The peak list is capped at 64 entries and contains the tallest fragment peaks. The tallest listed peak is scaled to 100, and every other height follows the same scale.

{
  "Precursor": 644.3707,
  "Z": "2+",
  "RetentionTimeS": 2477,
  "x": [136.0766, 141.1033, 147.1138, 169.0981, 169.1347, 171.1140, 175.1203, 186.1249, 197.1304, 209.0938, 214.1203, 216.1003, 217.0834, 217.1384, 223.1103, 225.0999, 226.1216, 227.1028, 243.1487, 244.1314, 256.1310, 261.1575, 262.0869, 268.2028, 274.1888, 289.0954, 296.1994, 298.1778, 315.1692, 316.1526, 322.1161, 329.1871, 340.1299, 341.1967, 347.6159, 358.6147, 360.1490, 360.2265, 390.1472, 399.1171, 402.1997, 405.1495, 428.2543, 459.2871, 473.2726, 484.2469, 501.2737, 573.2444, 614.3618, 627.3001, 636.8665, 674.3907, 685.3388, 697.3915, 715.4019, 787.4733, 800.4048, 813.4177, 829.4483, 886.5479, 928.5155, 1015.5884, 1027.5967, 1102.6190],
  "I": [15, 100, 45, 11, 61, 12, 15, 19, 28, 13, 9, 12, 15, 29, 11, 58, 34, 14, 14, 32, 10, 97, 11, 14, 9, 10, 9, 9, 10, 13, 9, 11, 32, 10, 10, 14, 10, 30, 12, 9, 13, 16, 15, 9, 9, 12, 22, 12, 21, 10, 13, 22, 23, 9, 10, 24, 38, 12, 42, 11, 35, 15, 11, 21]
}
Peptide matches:
1. K(+57.02)SEVITNVVNK - 75%
2. (+57.02)-KSEVITNVVNK - 15%
The site of the modification is ambiguous.
Identified fragments under the best match:
ion	m/z
y(1)	147.1138
y(2)-H2O	243.1487
y(2)-NH3	244.1314
b(2)-NH3	256.1310
y(2)	261.1575
TNV internal	315.1692
SEV internal	316.1526
y(6)-NH3 2+	329.1871
y(3)	360.2265
b(3)	402.1997
VITN internal	428.2543
a(4)	473.2726
b(4)-NH3	484.2469
b(4)	501.2737
b(5)	614.3618
y(6)	674.3907
b(6)-H2O	697.3915
b(6)	715.4019
y(7)	787.4733
b(7)	829.4483
y(8)	886.5479
b(8)	928.5155
y(9)	1015.5884
b(9)	1027.5967
y(10)	1102.6190

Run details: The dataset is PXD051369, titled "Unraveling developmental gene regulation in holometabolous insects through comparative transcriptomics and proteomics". Source organism: Bombyx mori. Cryo-milled whole animals lysed in LDS/DTT, short NuPAGE gel run, in-gel trypsin digestion, C18 StageTips; 50 cm C18 nanoLC, Orbitrap Exploris 480, positive mode, top-20 DDA; MaxQuant LFQ. Conditions of this sample: material: whole animal; time: egg, freshly laid (white); stage: egg. Digest: trypsin. Precursors were fragmented using HCD; instrument: Orbitrap Exploris 480.